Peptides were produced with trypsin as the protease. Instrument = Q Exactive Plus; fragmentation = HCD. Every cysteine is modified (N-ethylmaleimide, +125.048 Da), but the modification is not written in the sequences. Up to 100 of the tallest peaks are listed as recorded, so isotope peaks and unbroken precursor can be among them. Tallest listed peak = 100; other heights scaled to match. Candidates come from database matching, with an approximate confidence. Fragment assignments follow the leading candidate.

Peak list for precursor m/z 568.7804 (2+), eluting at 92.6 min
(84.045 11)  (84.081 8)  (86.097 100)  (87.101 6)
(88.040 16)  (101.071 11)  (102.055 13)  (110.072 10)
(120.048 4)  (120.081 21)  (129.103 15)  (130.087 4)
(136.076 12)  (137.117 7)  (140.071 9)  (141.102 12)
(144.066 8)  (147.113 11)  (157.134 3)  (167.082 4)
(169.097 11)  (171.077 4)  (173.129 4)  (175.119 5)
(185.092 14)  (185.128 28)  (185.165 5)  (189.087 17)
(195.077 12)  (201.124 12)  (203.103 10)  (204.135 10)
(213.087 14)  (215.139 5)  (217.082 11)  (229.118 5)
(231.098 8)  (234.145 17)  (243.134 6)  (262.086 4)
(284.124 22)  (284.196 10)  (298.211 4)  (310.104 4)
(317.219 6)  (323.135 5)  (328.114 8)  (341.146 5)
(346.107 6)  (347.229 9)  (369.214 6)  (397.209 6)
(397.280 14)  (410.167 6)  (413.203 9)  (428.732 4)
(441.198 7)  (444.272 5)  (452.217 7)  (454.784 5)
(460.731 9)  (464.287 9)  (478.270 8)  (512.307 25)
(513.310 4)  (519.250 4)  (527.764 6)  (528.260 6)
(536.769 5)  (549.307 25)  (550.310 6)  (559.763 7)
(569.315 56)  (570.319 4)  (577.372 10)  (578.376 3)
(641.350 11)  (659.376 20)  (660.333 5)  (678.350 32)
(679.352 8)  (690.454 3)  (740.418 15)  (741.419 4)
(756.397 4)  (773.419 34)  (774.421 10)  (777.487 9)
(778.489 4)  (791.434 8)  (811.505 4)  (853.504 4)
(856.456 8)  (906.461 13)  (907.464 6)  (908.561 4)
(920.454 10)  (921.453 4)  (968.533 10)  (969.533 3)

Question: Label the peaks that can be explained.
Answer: 147.113 y1 +K; 234.145 y2 +S; 347.229 y3 +L; 478.270 y4 +M; 549.307 y5 +A; 678.350 y6 +E; 791.434 y7 +L; 906.461 y8 +D; 231.098 b2 +ET; 129.103 y1-H2O; 130.087 y1-NH3; 660.333 y6-H2O; 773.419 y7-H2O; 213.087 b2-H2O; 328.114 b3-H2O; 441.198 b4-H2O; 102.055 a1; 203.103 a2; 84.045 imm(E-H2O); 84.081 imm(K-NH3); 86.097 imm(L/I); 88.040 imm(D); 87.101 imm(L/I) M+1; 550.310 y5 M+1; 679.352 y6 M+1; 774.421 y7-H2O M+1; 907.464 y8 M+1

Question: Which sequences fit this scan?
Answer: ETDLEAMLSK
Match confidence: 0.99

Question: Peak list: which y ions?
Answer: y1, y2, y3, y4, y5, y6, y7 and y8.

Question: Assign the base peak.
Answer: m/z 86.097 is identified as imm(L/I), representing the immonium ion of leucine or isoleucine.

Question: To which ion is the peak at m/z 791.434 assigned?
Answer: That peak, m/z 791.434, is y7: the last 7 residues (LEAMLSK), charge 1+.